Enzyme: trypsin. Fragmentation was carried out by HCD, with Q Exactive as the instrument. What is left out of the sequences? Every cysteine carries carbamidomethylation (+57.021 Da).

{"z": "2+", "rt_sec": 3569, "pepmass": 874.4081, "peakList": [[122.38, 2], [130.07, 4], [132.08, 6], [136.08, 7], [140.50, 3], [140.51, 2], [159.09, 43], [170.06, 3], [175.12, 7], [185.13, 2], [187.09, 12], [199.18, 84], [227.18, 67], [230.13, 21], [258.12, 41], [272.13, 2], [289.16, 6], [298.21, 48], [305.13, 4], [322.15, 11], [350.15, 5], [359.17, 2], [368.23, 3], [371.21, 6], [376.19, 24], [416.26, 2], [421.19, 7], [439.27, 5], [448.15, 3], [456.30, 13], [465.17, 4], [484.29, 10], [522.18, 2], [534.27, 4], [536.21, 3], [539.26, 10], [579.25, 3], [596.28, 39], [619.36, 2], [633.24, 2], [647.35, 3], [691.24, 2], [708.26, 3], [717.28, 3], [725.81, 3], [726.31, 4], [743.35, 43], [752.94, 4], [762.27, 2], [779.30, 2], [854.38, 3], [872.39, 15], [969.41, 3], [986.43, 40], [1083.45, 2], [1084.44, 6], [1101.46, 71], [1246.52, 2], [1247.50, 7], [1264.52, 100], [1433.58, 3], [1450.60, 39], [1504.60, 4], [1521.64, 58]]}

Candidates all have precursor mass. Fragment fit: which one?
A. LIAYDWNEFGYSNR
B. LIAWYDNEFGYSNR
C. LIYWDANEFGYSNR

Select B (LIAWYDNEFGYSNR).

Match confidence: 99%
Ions assigned:
y1 +R: 175.12
y2 +N: 289.16
y3 +S: 376.19
y4 +Y: 539.26
y5 +G: 596.28
y6 +F: 743.35
y7 +E: 872.39
y8 +N: 986.43
y9 +D: 1101.46
y10 +Y: 1264.52
y11 +W: 1450.60
y11++: 725.81
y12 +A: 1521.64
b2 +LI: 227.18
b3 +A: 298.21
b4 +W: 484.29
b5 +Y: 647.35
y2-NH3: 272.13
y3-NH3: 359.17
y7-H2O: 854.38
y8-NH3: 969.41
y9-H2O: 1083.45
y10-H2O: 1246.52
y10-NH3: 1247.50
y11-NH3: 1433.58
y11-NH3++: 717.28
a2: 199.18
a4: 456.30
a5: 619.36
IA internal: 185.13
AW-CO internal: 230.13
AW internal: 258.12
WY-CO internal: 322.15
WY internal: 350.15
IAW internal: 371.21
AWY internal: 421.19
WYD internal: 465.17
YDNE internal: 522.18
IAWY internal: 534.27
AWYD internal: 536.21
immonium Y: 136.08
immonium W: 159.09
y11++ isotope: 726.31